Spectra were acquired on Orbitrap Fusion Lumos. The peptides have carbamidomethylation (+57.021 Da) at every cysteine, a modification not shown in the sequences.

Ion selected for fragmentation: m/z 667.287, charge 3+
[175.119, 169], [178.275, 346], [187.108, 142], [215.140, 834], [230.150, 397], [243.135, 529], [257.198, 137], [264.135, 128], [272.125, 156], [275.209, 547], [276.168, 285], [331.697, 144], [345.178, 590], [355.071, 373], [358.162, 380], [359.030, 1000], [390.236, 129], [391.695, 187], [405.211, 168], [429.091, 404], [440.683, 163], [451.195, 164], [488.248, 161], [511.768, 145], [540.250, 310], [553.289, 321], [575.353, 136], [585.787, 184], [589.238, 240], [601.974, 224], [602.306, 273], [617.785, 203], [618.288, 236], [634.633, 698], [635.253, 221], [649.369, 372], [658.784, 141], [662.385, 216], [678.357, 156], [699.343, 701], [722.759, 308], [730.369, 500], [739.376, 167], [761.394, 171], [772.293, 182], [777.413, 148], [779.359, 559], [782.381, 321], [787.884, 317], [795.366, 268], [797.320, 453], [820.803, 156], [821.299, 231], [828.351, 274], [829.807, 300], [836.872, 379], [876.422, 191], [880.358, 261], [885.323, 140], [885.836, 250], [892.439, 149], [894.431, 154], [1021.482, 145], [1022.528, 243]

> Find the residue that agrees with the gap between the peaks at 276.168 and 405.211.
Taking the difference yields 129.043, in agreement with glutamate (E), residue mass 129.043.

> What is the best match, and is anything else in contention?
TKDPTHDVKT(+79.97)PNT(+79.97)ETR
Estimated confidence: probable, 95%

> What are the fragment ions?
y_1 at 175.12; b_2 at 230.15; y_2 at 276.17; b_3 at 345.18; y_3 at 405.21; y_7-H3PO4++ at 440.68; int. DPTH at 451.20; y_4-H3PO4 at 488.25; b_9++ at 511.77; b_10-H3PO4++ at 553.29; precursor-H3PO4+++ at 634.63; int. PTHDVK at 678.36; y_6-H3PO4 at 699.34; y_13-H3PO4++ at 779.36; b_7 at 795.37; y_6 at 797.32; y_13++ at 828.35; y_14-H3PO4++ at 836.87; b_8-H2O at 876.42; y_7-H3PO4 at 880.36; b_8 at 894.43; b_9 at 1022.53